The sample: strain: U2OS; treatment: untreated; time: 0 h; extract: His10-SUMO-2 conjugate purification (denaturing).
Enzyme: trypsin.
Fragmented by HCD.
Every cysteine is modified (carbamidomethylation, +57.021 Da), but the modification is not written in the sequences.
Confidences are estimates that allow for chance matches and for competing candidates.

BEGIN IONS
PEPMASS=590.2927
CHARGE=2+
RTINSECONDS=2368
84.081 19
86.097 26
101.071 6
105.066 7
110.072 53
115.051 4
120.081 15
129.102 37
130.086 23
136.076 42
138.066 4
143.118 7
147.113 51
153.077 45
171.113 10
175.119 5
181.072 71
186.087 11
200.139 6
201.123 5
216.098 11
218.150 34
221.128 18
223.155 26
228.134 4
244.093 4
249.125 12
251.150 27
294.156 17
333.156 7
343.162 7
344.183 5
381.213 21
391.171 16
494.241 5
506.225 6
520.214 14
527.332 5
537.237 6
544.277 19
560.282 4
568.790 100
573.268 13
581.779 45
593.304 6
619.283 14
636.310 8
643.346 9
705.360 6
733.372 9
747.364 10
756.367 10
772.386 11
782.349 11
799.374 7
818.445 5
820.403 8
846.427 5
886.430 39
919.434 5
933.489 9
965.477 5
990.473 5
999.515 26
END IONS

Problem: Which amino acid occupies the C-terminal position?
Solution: K (lysine).

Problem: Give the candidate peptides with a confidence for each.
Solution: (+43.01)-HINEVYYAK
Estimated confidence: 99%

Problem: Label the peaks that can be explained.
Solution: 147.113 (y1) | 218.150 (y2) | 381.213 (y3) | 544.277 (y4) | 643.346 (y5) | 772.386 (y6) | 886.430 (y7) | 999.515 (y8) | 181.072 (b1) | 294.156 (b2) | 537.237 (b4) | 636.310 (b5) | 799.374 (b6) | 129.102 (y1-H2O) | 130.086 (y1-NH3) | 200.139 (y2-H2O) | 201.123 (y2-NH3) | 391.171 (b3-NH3) | 520.214 (b4-NH3) | 619.283 (b5-NH3) | 782.349 (b6-NH3) | 153.077 (a1) | 581.779 (precursor-NH3(2+)) | 216.098 (int NE-CO) | 228.134 (int IN) | 244.093 (int NE) | 343.162 (int NEV) | 506.225 (int NEVY) | 84.081 (imm. K-NH3) | 86.097 (imm. L/I) | 110.072 (imm. H) | 136.076 (imm. Y)

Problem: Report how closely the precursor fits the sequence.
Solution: The error is -1.0 ppm relative to the theoretical m/z of 590.2933.